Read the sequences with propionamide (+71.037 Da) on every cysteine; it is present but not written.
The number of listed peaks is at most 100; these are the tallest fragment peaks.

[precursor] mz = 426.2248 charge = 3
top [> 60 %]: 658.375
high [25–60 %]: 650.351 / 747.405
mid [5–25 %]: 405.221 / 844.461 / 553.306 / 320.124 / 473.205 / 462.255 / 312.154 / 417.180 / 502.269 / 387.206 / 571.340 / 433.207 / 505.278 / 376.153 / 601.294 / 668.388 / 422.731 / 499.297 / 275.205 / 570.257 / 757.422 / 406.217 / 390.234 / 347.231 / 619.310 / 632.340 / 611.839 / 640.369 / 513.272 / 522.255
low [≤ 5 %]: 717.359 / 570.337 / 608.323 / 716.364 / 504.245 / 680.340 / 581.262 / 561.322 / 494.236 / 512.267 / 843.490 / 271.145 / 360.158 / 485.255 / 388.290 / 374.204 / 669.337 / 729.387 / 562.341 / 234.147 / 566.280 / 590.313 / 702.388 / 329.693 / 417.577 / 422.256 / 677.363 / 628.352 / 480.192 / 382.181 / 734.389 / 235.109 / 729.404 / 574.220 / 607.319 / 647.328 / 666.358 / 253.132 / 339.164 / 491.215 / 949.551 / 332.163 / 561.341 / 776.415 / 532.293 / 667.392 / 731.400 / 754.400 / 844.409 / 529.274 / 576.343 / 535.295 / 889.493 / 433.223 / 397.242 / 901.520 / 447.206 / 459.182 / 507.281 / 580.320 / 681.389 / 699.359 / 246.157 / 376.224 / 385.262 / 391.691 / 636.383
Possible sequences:
* FDGIPPPYDKK: 99%
Modified residues: none
Theoretical neutral mass: 1275.6499 Da
Share of listed intensity explained: 34%
Cleavages seen: 7 of 10
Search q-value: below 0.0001
Measured neutral mass: 1275.653 Da
Termini: one end was not made by the enzyme
Order not fixed by the main ion series: F1-G3
Labelled peaks: [(275.205, "y2"), (390.234, "y3"), (553.306, "y4"), (650.351, "y5"), (747.405, "y6"), (374.204, "y6++"), (844.461, "y7"), (422.731, "y7++"), (320.124, "b3"), (433.207, "b4"), (535.295, "y4-H2O"), (632.340, "y5-H2O"), (729.387, "y6-H2O"), (235.109, "a2"), (376.153, "internal PYD"), (473.205, "internal PPYD"), (504.245, "internal PYDK"), (570.257, "internal PPPYD"), (601.294, "internal PPYDK")]

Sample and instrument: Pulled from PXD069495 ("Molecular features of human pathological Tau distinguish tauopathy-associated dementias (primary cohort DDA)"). Taxonomy: Homo sapiens. Experimental condition: material: cerebral cortex; clinical group: chronic traumatic encephalopathy; extract: sarkosyl-insoluble fraction. The peptides result from digestion with trypsin. Acquisition instrument: timsTOF Pro.